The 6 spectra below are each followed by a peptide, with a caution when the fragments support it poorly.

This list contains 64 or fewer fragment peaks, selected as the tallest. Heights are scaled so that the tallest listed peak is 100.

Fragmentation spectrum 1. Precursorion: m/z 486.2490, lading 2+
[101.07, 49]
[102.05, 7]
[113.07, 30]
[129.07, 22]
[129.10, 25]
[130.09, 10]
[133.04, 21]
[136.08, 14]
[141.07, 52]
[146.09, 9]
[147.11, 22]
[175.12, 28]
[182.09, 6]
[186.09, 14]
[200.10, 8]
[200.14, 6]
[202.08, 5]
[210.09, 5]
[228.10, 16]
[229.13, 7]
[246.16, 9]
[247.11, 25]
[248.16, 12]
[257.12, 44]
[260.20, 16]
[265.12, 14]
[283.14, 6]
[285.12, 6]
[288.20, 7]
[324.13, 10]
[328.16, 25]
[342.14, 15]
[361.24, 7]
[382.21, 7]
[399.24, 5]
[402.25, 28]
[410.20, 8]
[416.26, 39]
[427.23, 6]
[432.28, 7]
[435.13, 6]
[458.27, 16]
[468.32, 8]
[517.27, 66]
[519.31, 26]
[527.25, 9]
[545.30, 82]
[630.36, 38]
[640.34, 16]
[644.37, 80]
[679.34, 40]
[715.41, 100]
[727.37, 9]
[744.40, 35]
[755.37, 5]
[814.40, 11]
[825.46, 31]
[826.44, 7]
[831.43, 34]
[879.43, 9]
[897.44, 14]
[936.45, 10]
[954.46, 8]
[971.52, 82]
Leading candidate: [Delta:H(2)C(2)]-GGSNIDNIR
Confidence in the match: strong
Fragment assignments: [(113.07, "a2"), (141.07, "b2"), (175.12, "y1"), (200.10, "a3"), (210.09, "b3-H2O"), (228.10, "b3"), (288.20, "y2"), (324.13, "b4-H2O"), (342.14, "b4"), (402.25, "y3"), (517.27, "y4"), (630.36, "y5"), (727.37, "y6-NH3"), (744.40, "y6"), (814.40, "y7-NH3"), (831.43, "y7")]

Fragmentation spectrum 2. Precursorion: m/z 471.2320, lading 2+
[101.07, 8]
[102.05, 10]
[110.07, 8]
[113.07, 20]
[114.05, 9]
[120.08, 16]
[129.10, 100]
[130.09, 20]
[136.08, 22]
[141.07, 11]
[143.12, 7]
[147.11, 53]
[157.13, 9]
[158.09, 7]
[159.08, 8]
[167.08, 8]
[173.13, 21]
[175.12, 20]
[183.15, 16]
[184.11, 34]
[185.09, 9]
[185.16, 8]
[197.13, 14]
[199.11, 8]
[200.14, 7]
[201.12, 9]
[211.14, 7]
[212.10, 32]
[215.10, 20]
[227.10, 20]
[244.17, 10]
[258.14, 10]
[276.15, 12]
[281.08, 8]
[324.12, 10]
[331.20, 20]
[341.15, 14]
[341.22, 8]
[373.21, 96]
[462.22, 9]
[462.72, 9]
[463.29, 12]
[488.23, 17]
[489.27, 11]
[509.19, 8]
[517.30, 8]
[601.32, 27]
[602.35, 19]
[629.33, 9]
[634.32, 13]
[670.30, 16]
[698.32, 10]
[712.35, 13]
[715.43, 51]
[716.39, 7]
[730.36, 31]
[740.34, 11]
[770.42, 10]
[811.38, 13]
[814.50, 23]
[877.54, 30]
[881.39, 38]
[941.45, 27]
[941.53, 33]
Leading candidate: [Delta:H(2)C(2)]-NAELDPEK
Confidence in the match: strong
Fragment assignments: [(102.05, "E immonium"), (113.07, "a1"), (129.10, "y1-H2O"), (130.09, "y1-NH3"), (141.07, "b1"), (147.11, "y1"), (184.11, "a2"), (212.10, "b2"), (258.14, "y2-H2O"), (276.15, "y2"), (324.12, "b3-NH3"), (341.15, "b3"), (373.21, "y3"), (462.22, "precursor-H2O^2"), (462.72, "precursor-NH3^2"), (488.23, "y4"), (601.32, "y5"), (712.35, "y6-H2O"), (730.36, "y6")]

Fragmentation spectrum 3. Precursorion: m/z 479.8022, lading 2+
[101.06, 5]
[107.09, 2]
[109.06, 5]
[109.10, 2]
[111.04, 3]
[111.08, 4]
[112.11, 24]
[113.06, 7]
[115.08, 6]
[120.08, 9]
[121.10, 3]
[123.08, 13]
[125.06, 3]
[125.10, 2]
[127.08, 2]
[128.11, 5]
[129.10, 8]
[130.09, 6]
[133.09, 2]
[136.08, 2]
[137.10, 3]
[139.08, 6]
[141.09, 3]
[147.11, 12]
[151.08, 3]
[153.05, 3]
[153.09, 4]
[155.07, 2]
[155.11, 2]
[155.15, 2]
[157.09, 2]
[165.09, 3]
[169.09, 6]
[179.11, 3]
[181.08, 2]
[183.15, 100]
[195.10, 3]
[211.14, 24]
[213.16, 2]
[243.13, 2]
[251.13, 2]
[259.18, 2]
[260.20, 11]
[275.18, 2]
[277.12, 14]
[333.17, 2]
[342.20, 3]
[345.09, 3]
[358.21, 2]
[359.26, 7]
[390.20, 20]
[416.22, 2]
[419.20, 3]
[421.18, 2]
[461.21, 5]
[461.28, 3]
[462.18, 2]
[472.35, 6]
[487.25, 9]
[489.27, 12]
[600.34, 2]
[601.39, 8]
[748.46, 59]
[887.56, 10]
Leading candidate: [Delta:H(2)C(2)]-ALFEIVLK
Confidence in the match: weak
Fragment assignments: [(120.08, "F immonium"), (129.10, "y1-H2O"), (130.09, "y1-NH3"), (147.11, "y1"), (183.15, "a2"), (211.14, "b2"), (213.16, "int IV"), (243.13, "int EI"), (260.20, "y2"), (277.12, "int FE"), (342.20, "int EIV"), (358.21, "b3"), (359.26, "y3"), (390.20, "int LFE"), (472.35, "y4"), (487.25, "b4"), (489.27, "int FEIV"), (600.34, "b5"), (601.39, "y5"), (748.46, "y6")]

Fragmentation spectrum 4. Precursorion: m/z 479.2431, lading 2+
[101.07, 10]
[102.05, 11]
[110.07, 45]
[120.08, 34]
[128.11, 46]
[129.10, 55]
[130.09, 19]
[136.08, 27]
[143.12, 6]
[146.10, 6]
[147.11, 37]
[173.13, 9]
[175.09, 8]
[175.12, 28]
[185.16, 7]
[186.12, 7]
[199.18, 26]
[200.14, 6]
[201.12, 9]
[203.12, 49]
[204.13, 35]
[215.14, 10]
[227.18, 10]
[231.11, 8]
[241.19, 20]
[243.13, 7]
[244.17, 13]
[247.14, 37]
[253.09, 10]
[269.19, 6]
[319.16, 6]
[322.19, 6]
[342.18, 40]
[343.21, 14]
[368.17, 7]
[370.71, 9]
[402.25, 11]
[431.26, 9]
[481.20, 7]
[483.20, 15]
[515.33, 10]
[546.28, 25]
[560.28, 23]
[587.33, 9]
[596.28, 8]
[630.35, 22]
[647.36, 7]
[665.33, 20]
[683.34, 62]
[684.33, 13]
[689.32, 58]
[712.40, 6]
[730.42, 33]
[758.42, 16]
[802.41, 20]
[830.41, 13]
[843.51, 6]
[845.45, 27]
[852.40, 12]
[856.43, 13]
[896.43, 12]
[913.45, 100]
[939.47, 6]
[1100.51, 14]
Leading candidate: [Delta:H(2)C(2)]-TFHDLNGK
Confidence in the match: moderate
Fragment assignments: [(110.07, "H immonium"), (120.08, "F immonium"), (129.10, "y1-H2O"), (130.09, "y1-NH3"), (147.11, "y1"), (186.12, "y2-H2O"), (204.13, "y2"), (247.14, "a2"), (342.18, "y6^2"), (431.26, "y4"), (546.28, "y5"), (683.34, "y6"), (830.41, "y7")]

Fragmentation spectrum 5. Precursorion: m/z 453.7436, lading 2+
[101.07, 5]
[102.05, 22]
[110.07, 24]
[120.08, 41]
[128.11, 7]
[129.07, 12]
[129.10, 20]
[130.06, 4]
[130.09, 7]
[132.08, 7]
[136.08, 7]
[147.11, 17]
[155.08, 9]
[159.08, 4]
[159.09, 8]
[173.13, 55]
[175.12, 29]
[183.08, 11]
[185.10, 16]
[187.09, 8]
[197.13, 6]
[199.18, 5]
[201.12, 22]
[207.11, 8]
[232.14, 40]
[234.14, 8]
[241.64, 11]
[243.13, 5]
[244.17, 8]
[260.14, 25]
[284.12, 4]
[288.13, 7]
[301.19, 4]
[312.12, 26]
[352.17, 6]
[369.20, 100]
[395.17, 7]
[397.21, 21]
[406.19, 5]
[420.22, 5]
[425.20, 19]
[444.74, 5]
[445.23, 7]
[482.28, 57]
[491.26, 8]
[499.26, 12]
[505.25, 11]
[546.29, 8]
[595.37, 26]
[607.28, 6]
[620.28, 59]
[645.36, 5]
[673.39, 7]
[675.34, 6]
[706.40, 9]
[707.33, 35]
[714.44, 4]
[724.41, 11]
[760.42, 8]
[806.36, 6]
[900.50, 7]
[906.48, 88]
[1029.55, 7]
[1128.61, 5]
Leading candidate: E[Dehydrated]AELIHGR
Confidence in the match: moderate
Could also be: EAE[Dehydrated]LIHGR (very weak)
The fragments leave the site open.
Fragment assignments under the best match: [(102.05, "E immonium"), (110.07, "H immonium"), (155.08, "a2"), (175.12, "y1"), (183.08, "b2"), (232.14, "y2"), (241.64, "y4^2"), (284.12, "a3"), (312.12, "b3"), (352.17, "y3-NH3"), (369.20, "y3"), (397.21, "a4"), (425.20, "b4"), (444.74, "precursor-H2O^2"), (445.23, "precursor-NH3^2"), (482.28, "y4"), (595.37, "y5"), (675.34, "b6"), (706.40, "y6-H2O"), (724.41, "y6"), (906.48, "precursor")]

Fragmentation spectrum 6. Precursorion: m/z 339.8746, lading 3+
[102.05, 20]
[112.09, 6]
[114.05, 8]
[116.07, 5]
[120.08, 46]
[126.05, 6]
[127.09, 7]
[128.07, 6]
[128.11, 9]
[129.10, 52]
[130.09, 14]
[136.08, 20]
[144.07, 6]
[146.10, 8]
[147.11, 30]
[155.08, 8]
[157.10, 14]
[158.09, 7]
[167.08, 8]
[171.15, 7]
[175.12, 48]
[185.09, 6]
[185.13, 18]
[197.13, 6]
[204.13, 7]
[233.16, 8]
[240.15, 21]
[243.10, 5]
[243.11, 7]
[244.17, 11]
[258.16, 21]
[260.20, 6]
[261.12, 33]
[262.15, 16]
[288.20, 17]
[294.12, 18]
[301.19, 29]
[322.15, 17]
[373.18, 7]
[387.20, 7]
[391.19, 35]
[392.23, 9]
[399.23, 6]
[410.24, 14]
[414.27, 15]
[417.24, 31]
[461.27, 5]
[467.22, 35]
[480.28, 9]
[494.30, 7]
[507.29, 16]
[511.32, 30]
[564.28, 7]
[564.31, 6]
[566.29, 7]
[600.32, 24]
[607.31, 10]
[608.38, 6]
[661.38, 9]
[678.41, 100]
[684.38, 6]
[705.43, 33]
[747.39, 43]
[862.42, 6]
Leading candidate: [Acetyl]-AAKPPPIGPK
Confidence in the match: moderate
Fragment assignments: [(114.05, "b1"), (129.10, "y1-H2O"), (130.09, "y1-NH3"), (147.11, "y1"), (157.10, "b3^2"), (167.08, "b2-H2O"), (185.09, "b2"), (244.17, "y2"), (301.19, "y3"), (392.23, "b4-H2O"), (410.24, "b4"), (414.27, "y4"), (494.30, "y5-NH3"), (507.29, "b5"), (511.32, "y5"), (608.38, "y6"), (705.43, "y7")]

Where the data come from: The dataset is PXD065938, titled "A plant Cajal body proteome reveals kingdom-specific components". The sample comes from Nicotiana benthamiana. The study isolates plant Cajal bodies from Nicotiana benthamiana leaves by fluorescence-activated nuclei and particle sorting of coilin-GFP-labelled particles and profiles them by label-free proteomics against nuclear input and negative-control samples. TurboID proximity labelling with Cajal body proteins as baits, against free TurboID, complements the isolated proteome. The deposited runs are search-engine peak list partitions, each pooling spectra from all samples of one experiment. Enzyme used for proteolysis: trypsin. Fragment m/z values are singly charged equivalents where a charge could be assigned, and as recorded otherwise.